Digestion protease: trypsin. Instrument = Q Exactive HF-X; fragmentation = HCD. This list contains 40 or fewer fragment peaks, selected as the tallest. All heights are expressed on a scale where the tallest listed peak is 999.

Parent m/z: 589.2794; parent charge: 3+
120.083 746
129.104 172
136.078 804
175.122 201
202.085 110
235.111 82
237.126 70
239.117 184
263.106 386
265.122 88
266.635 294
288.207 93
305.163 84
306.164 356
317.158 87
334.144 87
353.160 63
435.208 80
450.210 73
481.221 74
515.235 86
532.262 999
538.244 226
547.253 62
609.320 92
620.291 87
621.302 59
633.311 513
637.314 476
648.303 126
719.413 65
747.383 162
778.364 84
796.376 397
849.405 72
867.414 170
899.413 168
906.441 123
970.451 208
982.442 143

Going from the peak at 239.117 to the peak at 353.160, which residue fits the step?
A difference of 114.043 is observed; it matches asparagine (N), residue mass 114.043.

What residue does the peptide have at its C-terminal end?
R, that is, arginine.

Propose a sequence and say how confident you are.
THNQGVFDAYTPEMR
Confidence: almost certain

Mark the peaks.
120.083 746 immonium F
129.104 172 n/a
136.078 804 immonium Y
175.122 201 y1
202.085 110 n/a
235.111 82 int(AY)
237.126 70 int(YT-CO)
239.117 184 b2
263.106 386 int(FD)
265.122 88 int(YT)
266.635 294 y4++
288.207 93 n/a
305.163 84 n/a
306.164 356 y2
317.158 87 y5++
334.144 87 int(FDA)
353.160 63 b3
435.208 80 y3
450.210 73 b8++
481.221 74 b4
515.235 86 y4-NH3
532.262 999 y4
538.244 226 b5
547.253 62 n/a
609.320 92 a6
620.291 87 b6-NH3
621.302 59 n/a
633.311 513 y5
637.314 476 b6
648.303 126 n/a
719.413 65 n/a
747.383 162 n/a
778.364 84 y6-H2O
796.376 397 y6
849.405 72 y7-H2O
867.414 170 y7
899.413 168 b8
906.441 123 n/a
970.451 208 b9
982.442 143 y8